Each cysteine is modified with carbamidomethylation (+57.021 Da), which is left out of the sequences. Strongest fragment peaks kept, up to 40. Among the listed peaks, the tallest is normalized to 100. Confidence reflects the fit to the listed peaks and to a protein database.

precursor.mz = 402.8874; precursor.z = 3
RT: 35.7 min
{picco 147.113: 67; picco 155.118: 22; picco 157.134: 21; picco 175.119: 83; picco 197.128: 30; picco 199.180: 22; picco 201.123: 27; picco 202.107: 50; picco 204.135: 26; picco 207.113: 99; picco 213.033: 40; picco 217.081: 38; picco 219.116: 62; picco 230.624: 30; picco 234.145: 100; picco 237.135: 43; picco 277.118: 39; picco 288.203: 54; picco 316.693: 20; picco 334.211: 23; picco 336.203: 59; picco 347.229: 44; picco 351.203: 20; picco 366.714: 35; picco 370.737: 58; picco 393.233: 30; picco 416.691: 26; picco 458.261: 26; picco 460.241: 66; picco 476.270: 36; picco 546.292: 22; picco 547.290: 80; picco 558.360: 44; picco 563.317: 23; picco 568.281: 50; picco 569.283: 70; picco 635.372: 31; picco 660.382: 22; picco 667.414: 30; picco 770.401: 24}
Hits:
1. VHVPGGLSPESK | 99%
Mods: none; Formula: C53H87N15O17; Error: -0.1 ppm; Cleavages seen: 6 of 11; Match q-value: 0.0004; Protein's organism: Bos taurus; Measured neutral mass: 1205.640 Da; Order taken from the database: V1-H2, P4-L7, P9-E10
What each peak is: 147.113 y1; 230.624 y4^2; 234.145 y2; 237.135 b2; 336.203 b3; 460.241 y4; 660.382 b7

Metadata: The sample derives from Bos taurus. Experimental condition: material: testes parenchyma. Digest: trypsin. MS/MS on Q Exactive, fragmentation by HCD.